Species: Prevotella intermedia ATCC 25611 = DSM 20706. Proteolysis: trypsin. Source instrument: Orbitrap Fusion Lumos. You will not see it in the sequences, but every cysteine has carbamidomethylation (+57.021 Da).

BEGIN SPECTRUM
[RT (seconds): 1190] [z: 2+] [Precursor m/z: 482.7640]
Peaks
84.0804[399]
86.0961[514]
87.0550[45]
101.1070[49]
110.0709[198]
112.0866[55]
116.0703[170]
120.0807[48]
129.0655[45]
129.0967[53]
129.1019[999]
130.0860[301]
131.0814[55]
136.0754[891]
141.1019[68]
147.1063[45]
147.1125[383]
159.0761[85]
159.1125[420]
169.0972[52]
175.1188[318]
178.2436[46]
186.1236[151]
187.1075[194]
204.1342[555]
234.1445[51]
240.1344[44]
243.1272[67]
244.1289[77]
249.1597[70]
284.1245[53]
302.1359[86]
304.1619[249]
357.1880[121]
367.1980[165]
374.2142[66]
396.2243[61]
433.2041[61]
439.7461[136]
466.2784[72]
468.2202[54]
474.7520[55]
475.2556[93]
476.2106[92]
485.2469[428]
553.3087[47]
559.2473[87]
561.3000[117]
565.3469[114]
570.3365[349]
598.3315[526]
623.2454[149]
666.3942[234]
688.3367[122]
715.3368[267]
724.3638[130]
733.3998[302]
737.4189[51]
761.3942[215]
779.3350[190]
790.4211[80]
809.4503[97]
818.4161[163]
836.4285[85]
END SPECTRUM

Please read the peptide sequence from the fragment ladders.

Precursor record: m/z 482.7640 | charge 2+ | neutral mass 963.513 Da.

y ladder, starting at 19.018 for water plus a proton, read from the C-terminus:
y1 147.1125: +128.0947 = K
y2 204.1342: +57.0217 = G
y3 367.1980: +163.0638 = Y
Interval from the last y ion to the full peptide (MH+): 597.32 = a stretch of undetermined residues

b series (read from the N-terminus; start 1.007, a proton):
b? 357.1880: +356.1807 = a stretch of undetermined residues
b? 485.2469: +128.0589 = Q
b? 598.3315: +113.0846 = L/I
b? 761.3942: +163.0627 = Y
b? 818.4161: +57.0219 = G
(MH+ - H2O) less the final b ion: 128.09 = K

Putting the steps together: {356.1807}QLYGK. This is not a full sequence. L is written for L/I.

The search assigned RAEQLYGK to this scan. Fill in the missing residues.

The gap of 356.1807 is RAE, calculated 356.181.
The whole peptide comes to 963.514 Da, against 963.513 measured.

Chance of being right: 98%
Peak identities: imm. K-17 at 84.08, imm. L/I at 86.10, imm. K at 101.11, imm. R-17 at 112.09, y1-18 at 129.10, y1-17 at 130.09, imm. Y at 136.08, y1 at 147.11, y2-18 at 186.12, y2-17 at 187.11, y2 at 204.13, b4^2 at 243.13, b3 at 357.19, y3 at 367.20, b4-17 at 468.22, b4 at 485.25, a5 at 570.34, b5 at 598.33, a6 at 733.40, b6 at 761.39, a7 at 790.42, b7 at 818.42
Further peaks fit a co-eluting peptide: SVGVM[+15.9949]GDER [z=2] - y1 at 175.12, b3 at 244.13, y2 at 304.16, y4 at 476.21, y5 at 623.25, y7 at 779.34